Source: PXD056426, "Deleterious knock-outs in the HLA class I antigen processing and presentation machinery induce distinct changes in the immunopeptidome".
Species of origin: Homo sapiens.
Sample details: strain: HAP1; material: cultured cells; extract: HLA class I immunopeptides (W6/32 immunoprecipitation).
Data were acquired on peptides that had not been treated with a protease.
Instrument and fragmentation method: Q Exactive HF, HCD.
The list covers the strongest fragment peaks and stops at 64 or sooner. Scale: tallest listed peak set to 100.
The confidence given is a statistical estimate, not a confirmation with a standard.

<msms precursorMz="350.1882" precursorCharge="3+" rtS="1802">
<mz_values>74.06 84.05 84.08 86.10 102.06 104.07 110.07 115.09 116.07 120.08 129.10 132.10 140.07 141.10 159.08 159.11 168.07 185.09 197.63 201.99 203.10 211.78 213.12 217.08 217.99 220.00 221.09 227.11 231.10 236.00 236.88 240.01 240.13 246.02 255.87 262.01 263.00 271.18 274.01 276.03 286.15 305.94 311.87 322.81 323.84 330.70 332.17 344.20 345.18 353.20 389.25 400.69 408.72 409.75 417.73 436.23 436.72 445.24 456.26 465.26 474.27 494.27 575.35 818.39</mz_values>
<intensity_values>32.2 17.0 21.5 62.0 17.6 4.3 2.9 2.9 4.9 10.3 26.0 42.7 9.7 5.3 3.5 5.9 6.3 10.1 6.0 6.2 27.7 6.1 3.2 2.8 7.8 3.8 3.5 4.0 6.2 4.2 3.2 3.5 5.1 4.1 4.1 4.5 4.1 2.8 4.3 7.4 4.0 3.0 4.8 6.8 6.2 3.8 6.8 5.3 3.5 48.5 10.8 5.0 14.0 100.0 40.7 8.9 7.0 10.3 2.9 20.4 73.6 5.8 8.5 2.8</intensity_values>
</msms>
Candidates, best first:
* KESKEESVL, probability 85%
Elemental formula: C44H77N11O18; Precursor error: -1.9 ppm; Share of listed intensity explained: 22%; Source protein: Protein TUNAR (TUNAR, A0A1B0GTB2); Taxon: Homo sapiens
Interpreted peaks: y1 = 132.10, b3 = 345.18, b7 = 818.39, b2-H2O = 240.13, b7-H2O^2 = 400.69, imm(E-H2O) = 84.05, imm(K-NH3) = 84.08, imm(L/I) = 86.10, imm(E) = 102.06